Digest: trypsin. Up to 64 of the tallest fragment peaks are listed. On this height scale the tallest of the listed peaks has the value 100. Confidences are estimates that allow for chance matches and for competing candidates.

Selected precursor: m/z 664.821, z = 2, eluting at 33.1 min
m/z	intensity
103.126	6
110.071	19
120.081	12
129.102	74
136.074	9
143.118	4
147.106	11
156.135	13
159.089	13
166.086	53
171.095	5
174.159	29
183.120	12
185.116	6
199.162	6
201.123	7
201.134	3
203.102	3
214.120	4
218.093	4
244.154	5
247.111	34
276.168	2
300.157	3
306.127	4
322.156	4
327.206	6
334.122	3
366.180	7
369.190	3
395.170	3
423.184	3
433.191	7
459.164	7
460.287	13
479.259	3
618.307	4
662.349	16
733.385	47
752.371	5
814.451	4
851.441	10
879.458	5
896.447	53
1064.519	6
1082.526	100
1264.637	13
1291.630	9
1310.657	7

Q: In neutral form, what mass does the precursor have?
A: Subtract 1.00728 from the m/z and multiply the result by 2: 1327.627 Da.

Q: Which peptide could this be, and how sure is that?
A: {"VM[Oxidation]WYASDLATR": "99%"}

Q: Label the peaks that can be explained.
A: 136.074 = immonium Y; 247.111 = b2; 276.168 = y2; 300.157 = DLA internal; 306.127 = M[Oxidation]W-28 internal; 334.122 = M[Oxidation]W internal; 369.190 = b3-64; 433.191 = b3; 460.287 = y4; 662.349 = y6; 733.385 = y7; 896.447 = y8; 1064.519 = y9-18; 1082.526 = y9

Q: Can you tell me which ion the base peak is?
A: m/z 1082.526 is y9: the last 9 residues (WYASDLATR), charge 1+.

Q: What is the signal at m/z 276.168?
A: At m/z 276.168 the ion is y2, which denotes the last 2 residues (TR), charge 1+.